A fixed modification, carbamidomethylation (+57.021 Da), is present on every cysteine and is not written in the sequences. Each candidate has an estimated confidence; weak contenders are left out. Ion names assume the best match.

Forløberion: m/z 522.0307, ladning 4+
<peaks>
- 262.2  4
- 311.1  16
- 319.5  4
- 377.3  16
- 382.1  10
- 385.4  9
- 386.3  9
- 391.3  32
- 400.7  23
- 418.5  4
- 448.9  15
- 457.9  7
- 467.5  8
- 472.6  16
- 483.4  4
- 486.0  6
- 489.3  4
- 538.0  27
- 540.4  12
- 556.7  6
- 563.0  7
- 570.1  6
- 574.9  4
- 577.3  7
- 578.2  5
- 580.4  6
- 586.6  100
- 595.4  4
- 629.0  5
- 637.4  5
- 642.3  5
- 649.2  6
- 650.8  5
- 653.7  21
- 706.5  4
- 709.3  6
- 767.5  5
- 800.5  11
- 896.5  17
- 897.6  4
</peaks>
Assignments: 540.4 (y(5)) | 637.4 (y(6)) | 489.3 (y(10)^2) | 538.0 (y(11)^2) | 391.3 (y(12)^3) | 650.8 (y(13)^2) | 311.1 (b(3)-H2O) | 382.1 (b(4)-H2O) | 767.5 (b(7)-H2O) | 896.5 (b(8)-H2O) | 448.9 (b(8)-H2O^2) | 586.6 (y(12)^2 or y(17)^3) | 897.6 (b(8)-H2O+i)
Suggested sequence: EAQAEKQEPPAAPTPPPAKK (0.90)
Modified residues: none
Precursor mass error: +1.7 ppm
Matched intensity: 54%
Bond coverage: 6 of 19
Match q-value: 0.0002
Order taken from the database: E1-Q7, A11-T14, P16-K20

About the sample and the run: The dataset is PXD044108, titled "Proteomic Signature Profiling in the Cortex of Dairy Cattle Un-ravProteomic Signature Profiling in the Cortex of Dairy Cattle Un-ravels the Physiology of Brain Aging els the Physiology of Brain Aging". Species of origin: Bos taurus. Experimental condition: material: brain cortex; health: healthy; treatment: adult (7-12 years). For digestion, trypsin was used. The fragmentation method was CID, and the measurements were made on LTQ Orbitrap. Fragment masses are of low resolution, good to about 0.5 m/z.